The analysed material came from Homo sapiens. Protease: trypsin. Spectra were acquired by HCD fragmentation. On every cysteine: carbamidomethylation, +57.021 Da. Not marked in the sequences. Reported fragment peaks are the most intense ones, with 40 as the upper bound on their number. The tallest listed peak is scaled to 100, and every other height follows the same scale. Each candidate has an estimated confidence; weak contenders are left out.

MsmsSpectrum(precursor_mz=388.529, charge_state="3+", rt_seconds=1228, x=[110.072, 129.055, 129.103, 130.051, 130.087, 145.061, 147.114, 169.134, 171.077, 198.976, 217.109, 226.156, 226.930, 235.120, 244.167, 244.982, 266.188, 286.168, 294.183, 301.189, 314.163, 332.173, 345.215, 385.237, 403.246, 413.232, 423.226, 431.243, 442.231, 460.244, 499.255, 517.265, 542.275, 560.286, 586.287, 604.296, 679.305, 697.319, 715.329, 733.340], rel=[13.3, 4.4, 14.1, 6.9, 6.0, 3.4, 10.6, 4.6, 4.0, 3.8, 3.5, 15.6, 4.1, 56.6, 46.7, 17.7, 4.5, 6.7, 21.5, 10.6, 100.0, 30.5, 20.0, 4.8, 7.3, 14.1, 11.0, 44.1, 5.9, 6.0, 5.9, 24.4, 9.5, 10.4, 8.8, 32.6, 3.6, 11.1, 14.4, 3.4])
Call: HPPVESGDTPK
Confidence: confident
Other candidates: none found
Modifications: none
Intensity explained: 86%
Measured neutral mass: 1162.565 Da
Assignments: 314.163 (b3-H2O); 235.120 (b2); 244.167 (y2); 431.243 (b4); 604.296 (y6); 332.173 (b3); 517.265 (y5); 294.183 (int. PPV); 345.215 (y3); 226.156 (y2-H2O); 715.329 (y7-H2O); 413.232 (b4-H2O); 129.103 (y1-H2O); 110.072 (Imm-H); 423.226 (int. PPVE); 147.114 (y1); 560.286 (b5); 542.275 (b5-H2O); 586.287 (y6-H2O); 403.246 (a4); 130.087 (y1-NH3); 460.244 (y4); 499.255 (y5-H2O); 442.231 (y4-H2O); 217.109 (b2-H2O); 145.061 (int. SG); 733.340 (y7)